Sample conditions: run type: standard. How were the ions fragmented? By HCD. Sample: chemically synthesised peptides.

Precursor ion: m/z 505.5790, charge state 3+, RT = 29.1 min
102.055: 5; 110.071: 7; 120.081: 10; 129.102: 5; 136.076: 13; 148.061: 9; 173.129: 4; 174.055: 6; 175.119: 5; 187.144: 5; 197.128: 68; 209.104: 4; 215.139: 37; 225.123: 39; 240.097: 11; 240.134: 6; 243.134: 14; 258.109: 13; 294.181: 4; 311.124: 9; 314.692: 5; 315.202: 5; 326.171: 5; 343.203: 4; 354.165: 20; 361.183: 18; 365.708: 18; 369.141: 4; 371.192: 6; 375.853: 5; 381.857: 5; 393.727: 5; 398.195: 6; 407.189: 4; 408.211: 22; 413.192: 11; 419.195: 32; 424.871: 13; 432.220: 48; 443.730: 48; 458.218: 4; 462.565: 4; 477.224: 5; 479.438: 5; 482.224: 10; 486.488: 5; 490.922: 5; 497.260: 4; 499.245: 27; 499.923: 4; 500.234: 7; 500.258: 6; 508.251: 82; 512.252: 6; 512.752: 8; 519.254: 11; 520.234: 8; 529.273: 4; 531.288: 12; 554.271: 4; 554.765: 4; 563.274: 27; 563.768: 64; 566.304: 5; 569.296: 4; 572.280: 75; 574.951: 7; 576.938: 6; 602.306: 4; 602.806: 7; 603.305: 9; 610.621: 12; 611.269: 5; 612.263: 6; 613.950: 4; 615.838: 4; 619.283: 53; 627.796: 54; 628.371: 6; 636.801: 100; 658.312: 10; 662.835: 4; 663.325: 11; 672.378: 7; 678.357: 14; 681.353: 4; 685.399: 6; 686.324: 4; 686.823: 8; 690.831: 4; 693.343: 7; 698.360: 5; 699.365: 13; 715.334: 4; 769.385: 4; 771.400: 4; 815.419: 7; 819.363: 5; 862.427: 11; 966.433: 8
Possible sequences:
* ELEQEAHFVAGER: 99%
Mods: none; Elemental formula: C65H99N19O23; Mass error: -0.6 ppm; Intensity explained: 61%; Backbone bonds with an ion: 11 of 12
Peak labels: 102.06: a1, 110.07: Imm-H, 120.08: Imm-F, 175.12: y1, 209.10: internal-AH, 215.14: a2, 225.12: b2-H2O, 240.10: internal-EQ-H2O, 243.13: b2, 258.11: internal-EQ, 354.17: b3-H2O, 361.18: y3, 371.19: internal-LEQ, 381.86: y10+++, 408.21: y7++, 424.87: y11+++, 432.22: y4, 443.73: y8++, 462.57: y12+++, 482.22: b4-H2O, 499.25: y9-H2O++, 500.23: b4, 508.25: y9++, 531.29: y5, 563.27: y10-H2O++, 563.77: y10-NH3++, 572.28: y10++, 611.27: b5-H2O, 627.80: y11-H2O++, 636.80: y11++, 678.36: y6, 693.34: y12++, 815.42: y7, 819.36: b7-H2O, 966.43: b8-H2O